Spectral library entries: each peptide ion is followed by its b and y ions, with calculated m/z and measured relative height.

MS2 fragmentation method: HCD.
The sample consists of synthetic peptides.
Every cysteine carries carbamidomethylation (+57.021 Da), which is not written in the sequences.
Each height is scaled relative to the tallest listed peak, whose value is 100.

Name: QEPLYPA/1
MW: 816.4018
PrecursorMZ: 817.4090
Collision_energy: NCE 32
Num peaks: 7
187.108 100 y2
258.108 80 b2
350.171 64 y3
355.161 52 b3
468.245 42 b4
560.308 51 y5
631.309 54 b5

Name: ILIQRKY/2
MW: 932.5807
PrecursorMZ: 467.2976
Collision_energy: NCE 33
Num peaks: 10
182.081 25 y1
227.175 25 b2
297.672 2 y4^2+
310.176 4 y2
354.214 18 y5^2+
410.756 25 y6^2+
466.277 6 y3
594.336 43 y4
707.420 100 y5
820.504 39 y6

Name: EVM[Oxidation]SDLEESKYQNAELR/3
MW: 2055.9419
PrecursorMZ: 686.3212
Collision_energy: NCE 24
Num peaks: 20
175.119 2 y1
229.118 6 b2
288.203 5 y2
376.154 3 b3
417.246 1 y3
447.227 3 y7^2+
488.283 5 y4
511.275 5 y8^2+
554.791 18 y9^2+
602.326 11 y5
619.312 26 y10^2+
683.833 47 y11^2+
730.384 8 y6
740.376 43 y12^2+
797.889 36 y13^2+
841.405 100 y14^2+
893.448 11 y7
914.923 57 y15^2+
1108.575 2 y9
1237.617 2 y10

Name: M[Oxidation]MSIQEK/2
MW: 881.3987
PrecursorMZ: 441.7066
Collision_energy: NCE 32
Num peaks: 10
147.113 25 y1
259.153 2 y4^2+
276.155 33 y2
279.083 20 b2
366.115 7 b3
368.189 6 y6^2+
404.214 27 y3
517.298 33 y4
604.330 100 y5
735.371 30 y6

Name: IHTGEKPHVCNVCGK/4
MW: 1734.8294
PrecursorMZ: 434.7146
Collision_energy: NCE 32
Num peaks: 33
147.113 20 y1
204.134 44 y2
232.120 5 y4^2+
251.150 89 b2
300.828 3 b8^3+
352.198 14 b3
364.165 100 y3
369.157 2 y6^2+
382.208 6 b7^2+
387.194 3 b10^3+
400.199 3 y10^3+
409.219 3 b4
450.738 18 b8^2+
462.220 3 y12^3+
463.233 19 y4
487.221 8 y8^2+
495.903 3 y13^3+
500.272 8 b9^2+
530.582 5 b14^3+
535.747 17 y9^2+
538.262 9 b5
541.589 15 y14^3+
577.276 16 y5
580.287 9 b10^2+
599.795 6 y10^2+
637.309 15 b11^2+
664.316 3 y11^2+
692.827 7 y12^2+
737.307 20 y6
743.350 10 y13^2+
836.375 12 y7
973.434 4 y8
1070.487 7 y9

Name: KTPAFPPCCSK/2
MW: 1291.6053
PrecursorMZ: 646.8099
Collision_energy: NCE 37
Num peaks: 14
147.113 11 y1
230.150 6 b2
234.145 8 y2
374.659 10 y6^2+
394.175 4 y3
448.194 3 y7^2+
532.239 1 y9^2+
554.206 4 y4
651.259 22 y5
748.312 100 y6
895.380 14 y7
966.417 6 y8
1063.470 14 y9
1164.518 2 y10

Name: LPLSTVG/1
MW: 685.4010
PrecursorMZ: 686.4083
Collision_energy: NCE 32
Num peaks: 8
175.108 12 y2
211.144 100 b2
276.155 5 y3
324.228 43 b3
411.260 31 b4
512.308 23 b5
573.324 35 y6
611.376 16 b6

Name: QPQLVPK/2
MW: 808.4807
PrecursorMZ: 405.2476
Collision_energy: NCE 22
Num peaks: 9
147.113 6 y1
244.166 100 y2
292.692 4 y5^2+
341.218 6 y6^2+
343.234 31 y3
456.318 13 y4
584.377 10 y5
663.382 3 b6
681.429 1 y6

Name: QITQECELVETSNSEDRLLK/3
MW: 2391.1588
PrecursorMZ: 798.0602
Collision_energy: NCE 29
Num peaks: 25
147.113 18 y1
242.150 25 b2
260.197 8 y2
343.198 8 b3
471.256 7 b4
529.382 10 y4
531.283 8 y9^2+
581.807 8 y10^2+
644.409 6 y5
646.328 18 y11^2+
695.862 18 y12^2+
752.404 14 y13^2+
816.926 14 y14^2+
860.484 10 y7
896.941 40 y15^2+
961.462 68 y16^2+
974.527 12 y8
1025.491 12 y17^2+
1061.559 17 y9
1076.015 100 y18^2+
1123.534 6 b19^2+
1132.557 14 y19^2+
1162.606 21 y10
1291.649 24 y11
1390.717 6 y12

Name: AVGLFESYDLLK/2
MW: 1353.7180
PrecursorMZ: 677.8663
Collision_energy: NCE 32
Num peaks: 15
147.113 11 y1
171.113 65 b2
228.134 100 b3
260.197 11 y2
341.218 12 b4
373.281 16 y3
488.308 14 y4
507.761 5 y8^2+
564.303 1 y9^2+
651.371 10 y5
738.403 34 y6
867.446 35 y7
1014.514 64 y8
1127.598 5 y9
1184.620 41 y10

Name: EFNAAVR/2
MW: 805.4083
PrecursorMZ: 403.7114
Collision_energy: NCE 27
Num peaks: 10
175.119 35 y1
265.656 4 y5^2+
274.187 56 y2
277.118 6 b2
339.190 2 y6^2+
345.224 76 y3
391.161 2 b3
416.262 62 y4
530.305 100 y5
677.373 6 y6

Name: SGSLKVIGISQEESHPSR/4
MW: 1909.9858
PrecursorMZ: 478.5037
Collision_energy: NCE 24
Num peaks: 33
145.061 6 b2
232.093 2 b3
292.151 3 y5^2+
343.216 1 b7^2+
345.177 2 b4
352.828 16 y9^3+
356.672 2 y6^2+
359.204 15 y3
371.727 2 b8^2+
390.523 6 y10^3+
421.194 13 y7^2+
428.269 2 b9^2+
447.225 3 y12^3+
471.785 3 b10^2+
473.272 4 b5
485.223 13 y8^2+
496.263 3 y4
522.946 4 y14^3+
528.739 100 y9^2+
560.641 4 y15^3+
572.340 21 b6
583.295 5 y5
585.281 8 y10^2+
589.651 23 y16^3+
608.659 15 y17^3+
613.792 46 y11^2+
670.334 6 y12^2+
685.424 6 b7
712.337 3 y6
719.868 4 y13^2+
742.446 46 b8
841.380 6 y7
855.530 11 b9

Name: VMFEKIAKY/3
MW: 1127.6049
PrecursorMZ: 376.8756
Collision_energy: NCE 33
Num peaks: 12
182.081 100 y1
231.116 30 b2
310.176 98 y2
311.700 9 y5^2+
376.221 6 y6^2+
381.213 91 y3
449.755 45 y7^2+
494.297 45 y4
515.276 11 y8^2+
622.392 80 y5
751.435 64 y6
898.503 41 y7